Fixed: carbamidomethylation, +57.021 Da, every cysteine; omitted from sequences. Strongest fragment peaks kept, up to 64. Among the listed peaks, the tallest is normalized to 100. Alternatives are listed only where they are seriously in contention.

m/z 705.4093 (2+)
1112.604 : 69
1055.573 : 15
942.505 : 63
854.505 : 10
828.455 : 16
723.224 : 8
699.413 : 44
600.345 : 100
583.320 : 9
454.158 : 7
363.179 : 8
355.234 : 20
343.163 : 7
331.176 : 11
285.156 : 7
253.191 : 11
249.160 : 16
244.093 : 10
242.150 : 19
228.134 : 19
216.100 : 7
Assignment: IAIGINEVPGSLAR
Probability: 0.90
PTMs: none
Monoisotopic mass: 1408.8038 Da
Precursor error: +0.2 ppm
Matched intensity: 84%
Bond coverage: 6 of 13
Protein match: Large ribosomal subunit protein uL10 (rplJ, B1XJH0)
Observed mass: 1408.804 Da
Stretches of unproven order: I1-I3, P9-R14
What each peak is: int IN = 228.134, int AIG = 242.150, int NE = 244.093, int GIN = 285.156, int NEV = 343.163, b4 = 355.234, y6-NH3 = 583.320, y6 = 600.345, y7 = 699.413, y8 = 828.455, y9 = 942.505, y10 = 1055.573, y11 = 1112.604

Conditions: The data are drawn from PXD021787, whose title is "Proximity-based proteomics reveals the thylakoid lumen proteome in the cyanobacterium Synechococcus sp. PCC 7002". Species in the dataset: Synechococcus sp. and Picosynechococcus sp. PCC 7002. Sample conditions: strain: PCC 7002; material: cells; medium: A+ medium, 37 °C, continuous light; treatment: biotin-phenol 2.5 mM 30 min then H2O2 10 mM 1 min (APEX2 labelling); extract: streptavidin enrichment of biotinylated proteins, on-bead trypsin digest. Proteolytic enzyme: trypsin. For these measurements the instrument was Q Exactive HF-X. Multiply charged fragments may be listed at their singly charged m/z, since the data were charge-deconvoluted.